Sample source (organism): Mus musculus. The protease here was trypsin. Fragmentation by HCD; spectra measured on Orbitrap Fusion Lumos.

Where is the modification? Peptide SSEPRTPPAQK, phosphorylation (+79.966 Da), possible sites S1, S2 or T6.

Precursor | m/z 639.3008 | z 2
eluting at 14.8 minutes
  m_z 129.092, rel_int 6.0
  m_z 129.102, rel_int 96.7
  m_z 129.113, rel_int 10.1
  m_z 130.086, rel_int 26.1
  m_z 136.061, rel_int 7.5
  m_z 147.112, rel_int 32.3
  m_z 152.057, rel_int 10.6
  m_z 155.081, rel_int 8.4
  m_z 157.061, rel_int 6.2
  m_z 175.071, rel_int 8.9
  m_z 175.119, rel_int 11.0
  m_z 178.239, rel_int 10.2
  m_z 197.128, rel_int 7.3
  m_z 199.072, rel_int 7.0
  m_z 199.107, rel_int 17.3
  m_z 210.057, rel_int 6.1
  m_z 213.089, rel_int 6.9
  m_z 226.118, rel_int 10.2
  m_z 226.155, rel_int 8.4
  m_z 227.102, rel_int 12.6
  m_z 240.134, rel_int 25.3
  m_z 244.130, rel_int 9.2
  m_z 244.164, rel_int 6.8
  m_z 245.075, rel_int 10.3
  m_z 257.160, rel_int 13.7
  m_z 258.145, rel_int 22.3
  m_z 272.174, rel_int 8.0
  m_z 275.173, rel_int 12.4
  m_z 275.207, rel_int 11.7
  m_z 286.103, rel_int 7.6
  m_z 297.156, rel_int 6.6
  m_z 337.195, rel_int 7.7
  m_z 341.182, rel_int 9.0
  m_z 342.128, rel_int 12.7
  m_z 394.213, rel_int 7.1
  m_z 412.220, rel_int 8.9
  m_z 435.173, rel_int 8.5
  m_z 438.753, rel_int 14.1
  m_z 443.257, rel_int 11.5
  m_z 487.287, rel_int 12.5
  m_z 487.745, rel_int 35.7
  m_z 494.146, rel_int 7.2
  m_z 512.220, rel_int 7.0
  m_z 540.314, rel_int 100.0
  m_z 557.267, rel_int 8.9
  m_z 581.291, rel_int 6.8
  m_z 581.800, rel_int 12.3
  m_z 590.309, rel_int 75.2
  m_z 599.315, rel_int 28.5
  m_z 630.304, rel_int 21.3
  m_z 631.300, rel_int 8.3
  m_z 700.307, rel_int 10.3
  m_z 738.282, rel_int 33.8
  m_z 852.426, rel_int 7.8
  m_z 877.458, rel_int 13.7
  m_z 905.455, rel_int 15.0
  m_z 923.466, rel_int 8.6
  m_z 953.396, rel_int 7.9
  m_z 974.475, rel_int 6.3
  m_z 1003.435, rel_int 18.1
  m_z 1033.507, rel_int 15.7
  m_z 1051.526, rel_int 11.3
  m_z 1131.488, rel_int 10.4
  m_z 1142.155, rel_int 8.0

The modification is on T6: SSEPRT[+79.9663]PPAQK. The observation of b2 at 175.071, y8++ at 487.745 and b5 at 557.267 is consistent with T6 and inconsistent with S2. Looking at b2 at 175.071, y8++ at 487.745 and b5 at 557.267, the match is with T6, not with S1.

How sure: 99%
Fragment matches:
ion	m/z
y1	147.112
y2	275.173
y4	443.257
y5	540.314
y8	974.475
y8++	487.745
b2	175.071
b5	557.267
b6	738.282
b9	1003.435
b10	1131.488
y1-H2O	129.102
y1-NH3	130.086
y2-H2O	257.160
y2-NH3	258.145
y8-H3PO4++	438.753
b2-H2O	157.061
b3-H2O	286.103
b9-H3PO4	905.455
b10-H3PO4	1033.507
prec-H3PO4++	590.309
internal EP-CO	199.107
internal EP	227.102
internal PAQ	297.156
internal PRT[+79.9663]	435.173
R immonium	129.113